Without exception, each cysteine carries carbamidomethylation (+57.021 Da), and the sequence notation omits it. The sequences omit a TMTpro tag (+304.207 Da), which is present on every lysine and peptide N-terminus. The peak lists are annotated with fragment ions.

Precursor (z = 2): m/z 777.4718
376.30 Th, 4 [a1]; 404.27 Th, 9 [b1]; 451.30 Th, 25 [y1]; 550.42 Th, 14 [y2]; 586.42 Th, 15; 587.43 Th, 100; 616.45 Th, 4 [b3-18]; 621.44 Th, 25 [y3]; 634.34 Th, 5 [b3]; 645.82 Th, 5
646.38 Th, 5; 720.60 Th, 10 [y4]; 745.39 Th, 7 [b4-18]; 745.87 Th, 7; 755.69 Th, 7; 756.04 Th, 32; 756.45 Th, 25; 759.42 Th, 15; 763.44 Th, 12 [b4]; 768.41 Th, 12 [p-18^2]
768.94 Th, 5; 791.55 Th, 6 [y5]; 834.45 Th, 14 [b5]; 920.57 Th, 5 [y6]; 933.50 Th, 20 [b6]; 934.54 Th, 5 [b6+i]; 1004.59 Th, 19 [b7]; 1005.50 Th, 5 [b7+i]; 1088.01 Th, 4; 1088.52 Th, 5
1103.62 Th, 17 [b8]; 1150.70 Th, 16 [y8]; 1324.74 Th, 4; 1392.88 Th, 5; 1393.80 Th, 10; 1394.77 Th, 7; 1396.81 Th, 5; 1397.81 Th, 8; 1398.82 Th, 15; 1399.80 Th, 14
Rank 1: VTEEAVAVK - very high, 99%
Modified residues: only the fixed ones
Calculated mass: 1552.9322 Da
Precursor error: -2.0 ppm
Matched intensity: 44%
Bond coverage: 7 of 8
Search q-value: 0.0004
Organism: Homo sapiens
Neutral mass: 1552.929 Da
Stretches of unproven order: T2-E3

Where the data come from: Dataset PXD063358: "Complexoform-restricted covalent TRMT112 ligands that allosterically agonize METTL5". Organism: Homo sapiens. Experimental condition: strain: Ramos; material: cells; extract: streptavidin enrichment of probe-labelled proteins (protein-directed ABPP); method: TMT multiplex, MS3, Orbitrap; multiplexed conditions: DMSO or competitors FWG-1A, FWG-1B, FWG-2A, FWG-2B (50 µM, 3 h) followed by alkyne probes FWG-3A, FWG-3B, FWG-4A, FWG-4B (10 µM, 1 h); fraction: 05. Proteolysis: trypsin. Fragmentation mode: CID. MS2 resolution: low (0.5 m/z tolerance).